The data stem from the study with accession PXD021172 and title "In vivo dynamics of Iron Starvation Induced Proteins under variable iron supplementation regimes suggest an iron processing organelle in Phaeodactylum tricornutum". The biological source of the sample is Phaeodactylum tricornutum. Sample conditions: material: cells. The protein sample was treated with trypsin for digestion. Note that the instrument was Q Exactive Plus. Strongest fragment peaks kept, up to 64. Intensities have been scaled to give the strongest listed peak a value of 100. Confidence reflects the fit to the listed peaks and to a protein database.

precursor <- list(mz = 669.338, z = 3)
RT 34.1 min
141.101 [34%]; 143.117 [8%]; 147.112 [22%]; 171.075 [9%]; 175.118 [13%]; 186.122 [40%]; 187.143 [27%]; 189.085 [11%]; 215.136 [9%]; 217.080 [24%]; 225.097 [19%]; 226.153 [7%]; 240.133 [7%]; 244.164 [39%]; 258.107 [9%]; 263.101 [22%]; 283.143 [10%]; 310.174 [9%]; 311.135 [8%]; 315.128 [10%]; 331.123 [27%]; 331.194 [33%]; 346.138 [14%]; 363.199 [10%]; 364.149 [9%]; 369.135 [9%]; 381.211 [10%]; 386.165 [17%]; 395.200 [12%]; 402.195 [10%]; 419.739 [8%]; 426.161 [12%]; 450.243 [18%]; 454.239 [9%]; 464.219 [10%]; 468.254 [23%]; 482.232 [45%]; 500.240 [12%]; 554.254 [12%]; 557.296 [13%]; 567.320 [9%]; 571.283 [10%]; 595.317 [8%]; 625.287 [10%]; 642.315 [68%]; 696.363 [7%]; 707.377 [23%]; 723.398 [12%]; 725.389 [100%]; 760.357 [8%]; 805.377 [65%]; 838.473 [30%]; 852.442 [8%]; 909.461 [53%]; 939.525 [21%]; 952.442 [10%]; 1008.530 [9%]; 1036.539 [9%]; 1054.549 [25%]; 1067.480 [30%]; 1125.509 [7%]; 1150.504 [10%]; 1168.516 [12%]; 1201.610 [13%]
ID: [Carbamidomethyl]-KAQDAAYFDTLGTVHSPK (prob. 75%); else K[Carbamidomethyl]AQDAAYFDTLGTVHSPK (prob. 15%)
These differ only in where the modification sits.
Peak assignments for the first candidate: y7 = 725.39 | b6 = 642.32 | b7 = 805.38 | b4-H2O = 482.23 | b1 = 186.12 | y2 = 244.16 | y3 = 331.19 | b9 = 1067.48 | y8 = 838.47 | internal TL-CO = 187.14 | y10 = 1054.55 | internal DT = 217.08 | y4 = 468.25 | y7-H2O = 707.38 | internal FD = 263.10 | y1 = 147.11 | y9 = 939.53 | internal HS = 225.10 | y4-H2O = 450.24 | internal AQDA = 386.17 | internal FDT-H2O = 346.14 | y11 = 1201.61 | b10 = 1168.52 | b4 = 500.24 | internal GTVH = 395.20 | internal YFD = 426.16 | b5-NH3 = 554.25 | internal DT-CO = 189.09 | internal YF-CO = 283.14 | y7++ = 363.20 | b5 = 571.28 | internal AQD = 315.13 | b10-H2O = 1150.50 | b6-NH3 = 625.29 | b8 = 952.44 | internal DAA = 258.11 | internal TL = 215.14 | y5 = 567.32 | y10-H2O = 1036.54 | internal FDT = 364.15 | internal YF = 311.14 | y8++ = 419.74 | b2-NH3 = 240.13 | y2-H2O = 226.15